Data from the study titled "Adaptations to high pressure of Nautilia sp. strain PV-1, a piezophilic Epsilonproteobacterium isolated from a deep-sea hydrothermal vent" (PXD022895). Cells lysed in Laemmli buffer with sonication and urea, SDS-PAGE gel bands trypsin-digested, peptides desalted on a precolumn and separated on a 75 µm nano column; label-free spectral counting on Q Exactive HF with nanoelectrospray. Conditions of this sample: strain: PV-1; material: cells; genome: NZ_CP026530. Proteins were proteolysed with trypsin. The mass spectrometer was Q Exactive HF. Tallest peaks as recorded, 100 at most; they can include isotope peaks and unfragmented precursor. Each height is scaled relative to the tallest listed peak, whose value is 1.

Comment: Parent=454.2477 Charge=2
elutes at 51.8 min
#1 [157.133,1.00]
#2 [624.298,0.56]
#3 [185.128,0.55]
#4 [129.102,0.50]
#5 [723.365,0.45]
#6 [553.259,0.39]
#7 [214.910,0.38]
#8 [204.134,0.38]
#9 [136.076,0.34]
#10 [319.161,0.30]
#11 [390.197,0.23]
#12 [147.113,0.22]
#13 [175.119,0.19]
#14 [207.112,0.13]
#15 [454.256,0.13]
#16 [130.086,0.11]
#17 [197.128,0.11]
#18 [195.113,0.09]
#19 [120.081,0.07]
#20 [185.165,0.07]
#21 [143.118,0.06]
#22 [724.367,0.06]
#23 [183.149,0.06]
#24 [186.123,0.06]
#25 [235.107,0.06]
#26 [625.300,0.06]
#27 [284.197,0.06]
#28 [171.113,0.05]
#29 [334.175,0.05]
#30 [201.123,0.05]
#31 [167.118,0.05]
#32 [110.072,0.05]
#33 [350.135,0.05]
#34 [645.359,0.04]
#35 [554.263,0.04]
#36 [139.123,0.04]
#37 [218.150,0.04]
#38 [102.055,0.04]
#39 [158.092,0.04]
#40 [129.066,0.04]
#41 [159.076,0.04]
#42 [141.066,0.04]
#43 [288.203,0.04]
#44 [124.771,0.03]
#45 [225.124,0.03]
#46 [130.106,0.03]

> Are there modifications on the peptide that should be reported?
Yes, the peptide has deamidation on N7.

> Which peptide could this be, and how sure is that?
{"ALVAYAN[+0.9840]GK": "firm"}

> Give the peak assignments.
129.102 is y1-H2O, 130.086 is y1-NH3, 130.106 is y1-H2O isotope, 136.076 is Y immonium, 143.118 is int. VA-CO, 147.113 is y1, 157.133 is a2, 167.118 is b2-H2O, 171.113 is int. VA, 185.128 is b2, 186.123 is y2-H2O, 204.134 is y2, 207.112 is int. AY-CO, 235.107 is int. AY, 284.197 is b3, 319.161 is y3, 334.175 is int. VAY, 350.135 is int. YAN[+0.9840], 390.197 is y4, 553.259 is y5, 554.263 is y5 isotope, 624.298 is y6, 625.300 is y6 isotope, 723.365 is y7, 724.367 is y7 isotope

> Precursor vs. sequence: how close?
m/z (calc) = 454.2478; error = -0.3 ppm.

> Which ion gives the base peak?
The peak at m/z 157.133 is the ion a2, which here means the first 2 residues (AL), charge 1+, minus CO.

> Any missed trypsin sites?
Zero.

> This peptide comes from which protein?
50S ribosomal protein L3 (rplC, B9L6N3, Nautilia profundicola), residues 39 to 47.